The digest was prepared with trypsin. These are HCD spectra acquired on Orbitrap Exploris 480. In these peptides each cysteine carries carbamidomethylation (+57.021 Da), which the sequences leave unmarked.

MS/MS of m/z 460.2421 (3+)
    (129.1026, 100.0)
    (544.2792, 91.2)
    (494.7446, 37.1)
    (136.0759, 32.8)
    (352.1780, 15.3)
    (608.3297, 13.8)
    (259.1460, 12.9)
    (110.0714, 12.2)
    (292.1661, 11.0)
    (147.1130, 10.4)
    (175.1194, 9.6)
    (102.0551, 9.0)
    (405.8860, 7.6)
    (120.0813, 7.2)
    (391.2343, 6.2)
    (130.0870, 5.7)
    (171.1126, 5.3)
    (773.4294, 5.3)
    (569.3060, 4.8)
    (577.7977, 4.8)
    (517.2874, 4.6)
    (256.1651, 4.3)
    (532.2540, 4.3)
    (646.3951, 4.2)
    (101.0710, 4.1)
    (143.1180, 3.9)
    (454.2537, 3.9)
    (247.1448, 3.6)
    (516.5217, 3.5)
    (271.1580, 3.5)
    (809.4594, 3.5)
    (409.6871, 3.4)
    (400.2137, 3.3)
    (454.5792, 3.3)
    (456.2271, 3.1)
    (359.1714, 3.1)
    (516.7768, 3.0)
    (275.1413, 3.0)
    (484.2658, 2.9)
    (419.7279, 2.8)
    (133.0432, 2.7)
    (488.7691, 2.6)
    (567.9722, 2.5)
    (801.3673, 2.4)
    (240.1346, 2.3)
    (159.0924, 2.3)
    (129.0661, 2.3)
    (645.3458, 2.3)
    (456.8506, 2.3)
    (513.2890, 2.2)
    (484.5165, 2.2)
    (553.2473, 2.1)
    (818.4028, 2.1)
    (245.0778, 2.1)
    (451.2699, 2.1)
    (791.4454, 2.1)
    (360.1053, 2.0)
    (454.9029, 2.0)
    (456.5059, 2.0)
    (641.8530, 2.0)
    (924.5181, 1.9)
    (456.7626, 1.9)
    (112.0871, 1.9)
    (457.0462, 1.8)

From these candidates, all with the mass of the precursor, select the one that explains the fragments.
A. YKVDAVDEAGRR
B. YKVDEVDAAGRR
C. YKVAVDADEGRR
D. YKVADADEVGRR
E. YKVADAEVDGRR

The answer is YKVAVDADEGRR, option C. Matched b and y ions per candidate: 7 for A, 7 for B, 10 for C, 6 for D and 6 for E.

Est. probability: 99%
Peak labels:
175.1194 → y1
517.2874 → y4
259.1460 → y4^2
352.1780 → y6^2
409.6871 → y7^2
494.7446 → y9^2
544.2792 → y10^2
608.3297 → y11^2
405.8860 → y11^3
292.1661 → b2
391.2343 → b3
275.1413 → b2-NH3
143.1180 → int(VA-CO)
171.1126 → int(VA)
245.0778 → int(DE)
102.0551 → imm. E
112.0871 → imm. R-NH3
136.0759 → imm. Y